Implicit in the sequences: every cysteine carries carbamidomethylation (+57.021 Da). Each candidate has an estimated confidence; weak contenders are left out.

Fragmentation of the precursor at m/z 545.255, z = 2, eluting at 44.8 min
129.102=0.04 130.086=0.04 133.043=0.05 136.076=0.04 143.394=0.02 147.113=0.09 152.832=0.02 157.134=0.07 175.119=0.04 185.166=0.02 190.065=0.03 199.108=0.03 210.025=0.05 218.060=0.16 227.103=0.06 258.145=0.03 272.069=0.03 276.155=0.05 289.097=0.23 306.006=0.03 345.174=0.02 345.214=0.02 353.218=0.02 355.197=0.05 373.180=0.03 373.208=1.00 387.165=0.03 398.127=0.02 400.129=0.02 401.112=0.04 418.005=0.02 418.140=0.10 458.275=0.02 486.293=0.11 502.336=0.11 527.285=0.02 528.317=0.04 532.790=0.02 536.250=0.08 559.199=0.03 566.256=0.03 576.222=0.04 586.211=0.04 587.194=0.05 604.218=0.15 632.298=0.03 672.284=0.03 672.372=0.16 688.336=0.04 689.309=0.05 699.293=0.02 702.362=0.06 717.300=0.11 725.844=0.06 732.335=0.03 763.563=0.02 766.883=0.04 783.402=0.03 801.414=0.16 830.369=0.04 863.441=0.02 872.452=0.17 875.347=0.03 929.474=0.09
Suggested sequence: CGAEWIPEK (99%)
Mods: only the fixed ones; Molecular formula: C48H72N12O15S; Intensity explained: 72%; Cleavages seen: 8 of 8; Stretches of unproven order: none
Interpreted peaks: 129.102 is y1-H2O, 130.086 is y1-NH3, 133.043 is a1, 147.113 is y1, 190.065 is a2, 199.108 is PE-CO internal, 218.060 is b2, 227.103 is PE internal, 258.145 is y2-H2O, 276.155 is y2, 289.097 is b3, 355.197 is y3-H2O, 373.208 is y3, 387.165 is AEW internal, 400.129 is b4-H2O, 418.140 is b4, 486.293 is y4, 536.250 is p-H2O²⁺, 576.222 is a5, 586.211 is b5-H2O, 604.218 is b5, 672.372 is y5, 689.309 is a6, 699.293 is b6-H2O, 717.300 is b6, 783.402 is y6-H2O, 801.414 is y6, 872.452 is y7, 929.474 is y8

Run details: The sample comes from Dehalococcoides mccartyi CBDB1. The sample: strain: CBDB1; material: cells; medium: carbonate-buffered synthetic medium with acetate, hydrogen and 1,2,3-trichlorobenzene. The digest was prepared with trypsin.